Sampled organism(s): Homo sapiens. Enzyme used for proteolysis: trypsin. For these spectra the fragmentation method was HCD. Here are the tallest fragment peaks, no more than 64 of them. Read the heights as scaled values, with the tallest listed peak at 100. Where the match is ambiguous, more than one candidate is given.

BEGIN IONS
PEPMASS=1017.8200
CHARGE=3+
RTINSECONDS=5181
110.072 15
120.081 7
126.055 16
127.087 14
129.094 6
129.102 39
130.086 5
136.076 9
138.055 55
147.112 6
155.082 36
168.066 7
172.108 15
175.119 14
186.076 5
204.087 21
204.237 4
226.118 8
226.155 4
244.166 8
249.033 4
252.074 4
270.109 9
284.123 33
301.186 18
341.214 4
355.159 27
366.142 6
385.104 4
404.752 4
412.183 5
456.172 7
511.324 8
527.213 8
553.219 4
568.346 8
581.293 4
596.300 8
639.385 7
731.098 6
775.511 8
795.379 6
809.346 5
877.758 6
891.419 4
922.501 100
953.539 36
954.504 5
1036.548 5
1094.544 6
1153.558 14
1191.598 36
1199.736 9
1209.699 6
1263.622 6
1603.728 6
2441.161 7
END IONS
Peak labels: {"147.112": "y1 +K", "244.166": "y2 +P", "301.186": "y3 +G", "511.324": "y5 +PI", "568.346": "y6 +G", "639.385": "y7 +A", "922.501": "y10 +PGE", "1094.544": "y12 +GD", "1191.598": "y13 +P", "596.300": "y13(2+)", "270.109": "b3 +GDP", "456.172": "b5 +GE", "527.213": "b6 +A", "809.346": "b9 +GPQ", "129.102": "y1-H2O", "130.086": "y1-NH3", "226.155": "y2-H2O", "226.118": "AGP internal", "284.123": "PGE internal", "355.159": "PGEA internal", "412.183": "PGEAG internal"}
ID: GDPGEAGPQGDQGREGPVGVPGDPGEAGPIGPK (probable)
Chemical formula: C128H199N39O48
Theoretical neutral mass: 3050.4330 Da
Error: +1.7 ppm
Organism: Homo sapiens
Precursor neutral mass: 3050.438 Da
Residues whose order the peaks leave open: G1-P3, G4-E5, G7-Q9, G10-V20, G22-D23, P24-E26, P29-I30